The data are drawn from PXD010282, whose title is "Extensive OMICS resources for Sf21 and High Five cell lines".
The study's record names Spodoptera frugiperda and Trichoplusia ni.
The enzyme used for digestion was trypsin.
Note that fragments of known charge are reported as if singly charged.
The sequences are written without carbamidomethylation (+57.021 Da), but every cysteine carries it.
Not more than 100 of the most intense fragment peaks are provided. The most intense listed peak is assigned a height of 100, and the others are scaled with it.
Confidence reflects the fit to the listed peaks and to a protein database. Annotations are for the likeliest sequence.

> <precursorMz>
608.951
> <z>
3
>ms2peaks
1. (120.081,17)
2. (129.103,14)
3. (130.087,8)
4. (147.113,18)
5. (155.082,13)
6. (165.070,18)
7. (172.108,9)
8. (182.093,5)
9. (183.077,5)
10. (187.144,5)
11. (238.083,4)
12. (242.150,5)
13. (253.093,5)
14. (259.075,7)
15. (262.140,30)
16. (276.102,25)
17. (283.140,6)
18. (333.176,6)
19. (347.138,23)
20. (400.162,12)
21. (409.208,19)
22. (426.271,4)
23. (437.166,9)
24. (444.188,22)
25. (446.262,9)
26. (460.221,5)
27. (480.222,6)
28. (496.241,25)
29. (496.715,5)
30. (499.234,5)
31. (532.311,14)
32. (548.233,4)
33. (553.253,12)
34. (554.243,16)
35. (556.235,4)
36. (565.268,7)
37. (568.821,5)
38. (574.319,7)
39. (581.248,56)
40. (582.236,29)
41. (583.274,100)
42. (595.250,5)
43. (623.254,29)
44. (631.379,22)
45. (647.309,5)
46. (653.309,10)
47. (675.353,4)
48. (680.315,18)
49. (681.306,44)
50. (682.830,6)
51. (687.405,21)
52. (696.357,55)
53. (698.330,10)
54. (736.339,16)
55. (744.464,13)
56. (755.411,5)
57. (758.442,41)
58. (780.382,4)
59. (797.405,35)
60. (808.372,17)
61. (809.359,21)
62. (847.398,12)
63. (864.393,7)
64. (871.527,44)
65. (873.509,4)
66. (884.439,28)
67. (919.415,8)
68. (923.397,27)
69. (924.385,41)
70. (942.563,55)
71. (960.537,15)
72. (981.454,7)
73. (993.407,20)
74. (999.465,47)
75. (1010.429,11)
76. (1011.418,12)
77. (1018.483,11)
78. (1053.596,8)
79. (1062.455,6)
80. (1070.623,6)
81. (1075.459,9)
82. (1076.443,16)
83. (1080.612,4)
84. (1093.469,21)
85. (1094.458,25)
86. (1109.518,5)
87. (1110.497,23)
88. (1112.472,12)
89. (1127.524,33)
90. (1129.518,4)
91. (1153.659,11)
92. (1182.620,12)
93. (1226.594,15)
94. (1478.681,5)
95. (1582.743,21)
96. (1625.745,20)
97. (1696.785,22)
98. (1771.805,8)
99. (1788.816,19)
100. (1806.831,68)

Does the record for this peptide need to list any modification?
No modification to report.

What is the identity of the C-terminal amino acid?
Residue: lysine (K).

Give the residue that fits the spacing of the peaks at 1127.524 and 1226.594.
The gap comes to 99.070. The residue that fits is valine (V), residue mass 99.068.

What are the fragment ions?
immonium F (120.08), y1-H2O (129.10), y1-NH3 (130.09), y1 (147.11), a2 (172.11), b2-H2O (182.09), b2-NH3 (183.08), internal DH (253.09), y2 (262.14), internal FDH (400.16), y3 (409.21), internal SSFD (437.17), b4-H2O (444.19), internal DHVQ (480.22), y4 (496.24), internal FDHV (499.23), y5-H2O (565.27), b5-H2O (581.25), b5-NH3 (582.24), y5 (583.27), b6-H2O (680.32), b6-NH3 (681.31), y6 (696.36), b6 (698.33), y7-NH3 (780.38), y7 (797.41), b7-H2O (808.37), b7-NH3 (809.36), y8 (884.44), b8-H2O (923.40), b8-NH3 (924.39), y9-H2O (981.45), y9 (999.47), b9-H2O (1010.43), b9-NH3 (1011.42), y10-H2O (1109.52), y10-NH3 (1110.50), b10-NH3 (1112.47), y10 (1127.52), y11 (1226.59), y13 (1478.68), y14 (1625.75), y15 (1696.79)

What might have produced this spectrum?
QAFDHVQDSTLSSFDK (confidence 0.99)